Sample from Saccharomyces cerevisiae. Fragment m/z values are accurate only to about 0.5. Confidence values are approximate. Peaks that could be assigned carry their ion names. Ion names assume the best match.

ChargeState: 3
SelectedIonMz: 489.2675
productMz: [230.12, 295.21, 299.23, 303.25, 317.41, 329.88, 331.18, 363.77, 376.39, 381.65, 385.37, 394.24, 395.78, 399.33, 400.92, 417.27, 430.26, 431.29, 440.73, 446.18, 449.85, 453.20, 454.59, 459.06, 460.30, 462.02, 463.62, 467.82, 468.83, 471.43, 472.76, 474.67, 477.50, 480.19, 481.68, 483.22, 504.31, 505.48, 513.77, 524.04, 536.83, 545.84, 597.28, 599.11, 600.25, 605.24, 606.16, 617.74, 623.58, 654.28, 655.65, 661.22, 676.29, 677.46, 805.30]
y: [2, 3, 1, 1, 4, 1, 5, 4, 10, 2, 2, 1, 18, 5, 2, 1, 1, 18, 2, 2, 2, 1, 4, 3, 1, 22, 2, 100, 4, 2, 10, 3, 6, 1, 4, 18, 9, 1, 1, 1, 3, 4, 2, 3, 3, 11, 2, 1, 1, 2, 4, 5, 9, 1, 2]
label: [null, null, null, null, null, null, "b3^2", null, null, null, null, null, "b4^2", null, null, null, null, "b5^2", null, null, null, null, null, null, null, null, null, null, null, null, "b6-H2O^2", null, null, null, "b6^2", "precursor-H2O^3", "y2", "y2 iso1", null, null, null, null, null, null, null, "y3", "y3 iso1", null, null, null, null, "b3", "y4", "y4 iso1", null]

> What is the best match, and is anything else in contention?
[TMT6plex]-M[Oxidation]FHEATQK[TMT6plex], probability 0.99

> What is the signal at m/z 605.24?
That peak, m/z 605.24, is y3: the last 3 residues (TQK), charge 1+.

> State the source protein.
C-1-tetrahydrofolate synthase, mitochondrial (MIS1, P09440), residues 492 to 499.